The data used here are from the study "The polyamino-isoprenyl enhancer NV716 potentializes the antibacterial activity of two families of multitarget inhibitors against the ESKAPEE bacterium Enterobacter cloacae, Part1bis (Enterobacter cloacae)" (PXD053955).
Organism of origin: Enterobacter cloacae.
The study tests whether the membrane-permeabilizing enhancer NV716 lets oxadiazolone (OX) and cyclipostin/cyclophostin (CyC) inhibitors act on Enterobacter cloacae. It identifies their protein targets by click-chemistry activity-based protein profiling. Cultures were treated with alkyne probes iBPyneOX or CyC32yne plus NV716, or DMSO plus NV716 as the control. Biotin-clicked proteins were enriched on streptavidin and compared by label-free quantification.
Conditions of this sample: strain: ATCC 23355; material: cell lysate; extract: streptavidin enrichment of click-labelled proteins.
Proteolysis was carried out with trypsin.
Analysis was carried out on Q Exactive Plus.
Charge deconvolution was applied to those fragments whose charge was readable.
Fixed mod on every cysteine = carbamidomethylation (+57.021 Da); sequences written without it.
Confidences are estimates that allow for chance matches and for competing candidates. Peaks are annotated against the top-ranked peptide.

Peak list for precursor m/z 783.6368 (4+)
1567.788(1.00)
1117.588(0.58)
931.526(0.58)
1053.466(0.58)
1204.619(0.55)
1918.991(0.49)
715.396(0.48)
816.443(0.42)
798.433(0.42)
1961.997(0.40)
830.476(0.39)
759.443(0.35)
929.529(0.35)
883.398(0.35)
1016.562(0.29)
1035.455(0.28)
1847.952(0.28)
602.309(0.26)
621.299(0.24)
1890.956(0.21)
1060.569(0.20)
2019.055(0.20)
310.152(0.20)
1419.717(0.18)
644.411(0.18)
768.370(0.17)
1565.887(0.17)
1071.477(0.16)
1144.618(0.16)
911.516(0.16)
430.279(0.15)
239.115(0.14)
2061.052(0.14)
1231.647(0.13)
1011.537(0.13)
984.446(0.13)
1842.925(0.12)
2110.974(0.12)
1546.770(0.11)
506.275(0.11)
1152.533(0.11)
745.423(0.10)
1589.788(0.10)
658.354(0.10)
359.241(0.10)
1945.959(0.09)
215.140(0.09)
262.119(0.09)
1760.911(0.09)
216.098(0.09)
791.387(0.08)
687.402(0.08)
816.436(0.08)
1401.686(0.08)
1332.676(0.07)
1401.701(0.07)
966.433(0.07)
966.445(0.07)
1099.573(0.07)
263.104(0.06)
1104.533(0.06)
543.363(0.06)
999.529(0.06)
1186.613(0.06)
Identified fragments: 239.115 is b2 | 310.152 is b3 | 506.275 is b5 | 621.299 is b6 | 745.423 is y6 | 768.370 is b7 | 883.398 is b8 | 966.433 is b9-H2O | 984.446 is b9 | 1053.466 is b10-H2O | 1071.477 is b10 | 1152.533 is b11-H2O | 1589.788 is y14 | 1890.956 is y17 | 1961.997 is y18 | 2061.052 is y19 | 2110.974 is b21
Leading candidate: THAPVDFDTSVASTITSHDAGYINK[Carbamyl]ALEK
Estimated confidence: 0.75
Alternative assignments: none of these (prob. 0.25)